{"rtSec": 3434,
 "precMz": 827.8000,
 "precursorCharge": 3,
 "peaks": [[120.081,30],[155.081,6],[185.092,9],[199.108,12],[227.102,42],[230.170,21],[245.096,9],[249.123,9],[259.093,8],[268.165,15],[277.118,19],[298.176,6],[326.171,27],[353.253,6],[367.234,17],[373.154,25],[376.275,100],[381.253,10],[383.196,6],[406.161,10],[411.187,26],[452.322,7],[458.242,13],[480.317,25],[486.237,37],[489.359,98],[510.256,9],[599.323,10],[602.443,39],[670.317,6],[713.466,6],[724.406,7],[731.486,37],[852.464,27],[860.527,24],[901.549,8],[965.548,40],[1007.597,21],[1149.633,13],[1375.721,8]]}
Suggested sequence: IPGIVPM(+15.99)QIPSPEVFEELIK(+229.16) (75%) / IPGIVP(+15.99)MQIPSPEVFEELIK(+229.16) (25%)
From protein: Retinol-binding protein 3 (RBP3, P10745); Taxon: Homo sapiens
What each peak is for the first candidate:
* 120.081 = F immonium
* 155.081 = int. PG
* 185.092 = int. PS
* 199.108 = int. PE-CO
* 227.102 = int. PE
* 230.170 = intact tag
* 245.096 = int. PM(+15.99)
* 249.123 = int. FE-CO
* 259.093 = int. EE
* 268.165 = b3
* 277.118 = int. FE
* 298.176 = int. IPS
* 326.171 = int. PEV
* 353.253 = a4
* 367.234 = int. PGIV
* 373.154 = int. PM(+15.99)Q
* 376.275 = y1
* 381.253 = b4
* 406.161 = int. FEE
* 411.187 = int. PSPE
* 452.322 = a5
* 480.317 = b5
* 486.237 = int. PM(+15.99)QI
* 489.359 = y2
* 510.256 = int. PSPEV
* 602.443 = y3
* 724.406 = b7
* 731.486 = y4
* 852.464 = b8
* 860.527 = y5
* 901.549 = b9-CH4SO
* 965.548 = b9
* 1007.597 = y6
* 1149.633 = b11
* 1375.721 = b13

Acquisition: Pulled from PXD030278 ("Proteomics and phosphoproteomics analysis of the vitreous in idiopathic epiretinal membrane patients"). The sample is from Homo sapiens. Conditions of this sample: material: vitreous humor. The peptides come from proteins digested with trypsin. The instrument was Orbitrap Exploris 480, and the fragmentation method was HCD.